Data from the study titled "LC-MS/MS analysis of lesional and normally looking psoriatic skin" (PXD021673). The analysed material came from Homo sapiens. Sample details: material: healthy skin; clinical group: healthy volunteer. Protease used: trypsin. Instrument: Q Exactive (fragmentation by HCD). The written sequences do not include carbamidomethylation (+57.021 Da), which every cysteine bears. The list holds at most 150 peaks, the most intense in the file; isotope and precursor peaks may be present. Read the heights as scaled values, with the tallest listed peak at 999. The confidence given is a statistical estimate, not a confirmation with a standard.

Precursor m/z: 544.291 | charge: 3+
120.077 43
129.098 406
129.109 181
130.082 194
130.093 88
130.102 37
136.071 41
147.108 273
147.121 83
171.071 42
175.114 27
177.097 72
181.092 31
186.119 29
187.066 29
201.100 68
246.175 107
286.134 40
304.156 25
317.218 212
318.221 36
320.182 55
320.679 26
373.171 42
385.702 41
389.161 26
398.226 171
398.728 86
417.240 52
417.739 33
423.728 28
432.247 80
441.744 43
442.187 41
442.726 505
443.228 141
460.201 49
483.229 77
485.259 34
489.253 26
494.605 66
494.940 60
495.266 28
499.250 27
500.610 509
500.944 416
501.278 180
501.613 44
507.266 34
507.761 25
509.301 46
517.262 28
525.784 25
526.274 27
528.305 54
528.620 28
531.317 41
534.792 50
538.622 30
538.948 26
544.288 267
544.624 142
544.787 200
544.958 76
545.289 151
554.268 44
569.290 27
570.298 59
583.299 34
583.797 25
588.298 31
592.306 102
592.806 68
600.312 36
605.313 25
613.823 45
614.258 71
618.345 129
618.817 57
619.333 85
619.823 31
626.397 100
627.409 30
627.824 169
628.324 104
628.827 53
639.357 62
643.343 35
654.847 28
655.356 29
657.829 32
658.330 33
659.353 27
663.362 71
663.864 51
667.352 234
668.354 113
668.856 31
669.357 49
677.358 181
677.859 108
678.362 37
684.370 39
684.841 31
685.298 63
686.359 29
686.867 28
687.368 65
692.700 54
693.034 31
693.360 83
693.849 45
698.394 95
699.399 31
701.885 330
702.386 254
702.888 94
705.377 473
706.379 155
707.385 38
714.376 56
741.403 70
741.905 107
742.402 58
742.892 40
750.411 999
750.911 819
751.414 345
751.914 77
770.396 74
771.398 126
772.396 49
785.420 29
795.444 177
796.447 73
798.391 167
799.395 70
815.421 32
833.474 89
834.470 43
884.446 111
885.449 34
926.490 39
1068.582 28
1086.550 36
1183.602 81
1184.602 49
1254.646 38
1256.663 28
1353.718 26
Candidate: MPGGRDALKSSVDAVK (almost certain, 99%)
Modifications: none
Monoisotopic mass: 1629.8508 Da
Protein: Collagen alpha-1(VI) chain (COL6A1, P12109)
Position in protein: 106-121
Taxon: Homo sapiens
Precursor neutral mass: 1629.851 Da
Residues the ladder does not order: G3-R5, A14-V15
Fragment assignments: 317.218 is y3, 432.247 is y4, 531.317 is y5, 618.345 is y6, 705.377 is y7, 833.474 is y8, 417.240 is y8 2+, 509.301 is y10 2+, 701.885 is y14 2+, 750.411 is y15 2+, 500.610 is y15 3+, 499.250 is b5, 685.298 is b7, 798.391 is b8, 926.490 is b9, 507.266 is b10 2+, 600.312 is b12 2+, 657.829 is b13 2+, 742.892 is b15 2+, 687.368 is y7-H2O, 741.403 is y15-H2O 2+, 741.905 is y15-NH3 2+, 684.841 is b14-NH3 2+, 770.396 is a8, 538.622 is parent-NH3 3+, 544.288 is parent 3+, 373.171 is int SVDA, 483.229 is int PGGRD, 554.268 is int PGGRDA, 318.221 is y3 isotope, 417.739 is y8 2+ isotope, 500.944 is y15 3+ isotope, 501.278 is y15 3+ 2nd isotope, 501.613 is y15 3+ 3rd isotope, 544.624 is parent 3+ isotope, 544.958 is parent 3+ 2nd isotope, 658.330 is b13 2+ isotope, 702.386 is y14 2+ isotope, 702.888 is y14 2+ 2nd isotope, 706.379 is y7 isotope, 707.385 is y7 2nd isotope, 742.402 is y15-NH3 2+ isotope, 750.911 is y15 2+ isotope, 751.414 is y15 2+ 2nd isotope, 751.914 is y15 2+ 3rd isotope, 799.395 is b8 isotope, 834.470 is y8 isotope